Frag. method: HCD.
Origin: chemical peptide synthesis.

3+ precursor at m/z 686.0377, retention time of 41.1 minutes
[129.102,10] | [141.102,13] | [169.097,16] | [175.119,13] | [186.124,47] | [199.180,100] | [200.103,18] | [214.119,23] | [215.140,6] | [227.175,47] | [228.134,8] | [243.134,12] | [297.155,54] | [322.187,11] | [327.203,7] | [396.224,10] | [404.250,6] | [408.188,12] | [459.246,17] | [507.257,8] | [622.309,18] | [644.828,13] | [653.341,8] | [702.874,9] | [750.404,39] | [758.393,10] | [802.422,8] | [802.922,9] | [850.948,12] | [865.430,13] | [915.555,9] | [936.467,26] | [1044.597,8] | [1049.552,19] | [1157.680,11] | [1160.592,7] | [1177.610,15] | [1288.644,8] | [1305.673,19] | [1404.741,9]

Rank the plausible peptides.
#1 LLEPAQVQQLADKYHFR (prob. 99%)

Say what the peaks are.
199.180 is a2, 297.155 is internal PAQ, 227.175 is b2, 750.404 is y5, 936.467 is y7, 1049.552 is y8, 1305.673 is y10, 622.309 is y4, 200.103 is internal AQ, 459.246 is y3, 169.097 is internal PA, 1177.610 is y9, 175.119 is y1, 141.102 is internal PA-CO, 644.828 is y10-NH3 2+, 865.430 is y6, 850.948 is y14 2+, 243.134 is internal LE, 322.187 is y2, 396.224 is internal PAQV, 758.393 is y12-NH3 2+, 802.922 is y13 2+ iso1, 1404.741 is y11, 702.874 is y11 2+, 228.134 is internal QV, 802.422 is y13 2+, 1288.644 is y10-NH3, 653.341 is y10 2+, 1160.592 is y9-NH3, 215.140 is internal LE-CO

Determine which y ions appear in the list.
y1, y2, y3, y4, y5, y6, y7, y8, y9, y10, y11, y13 and y14.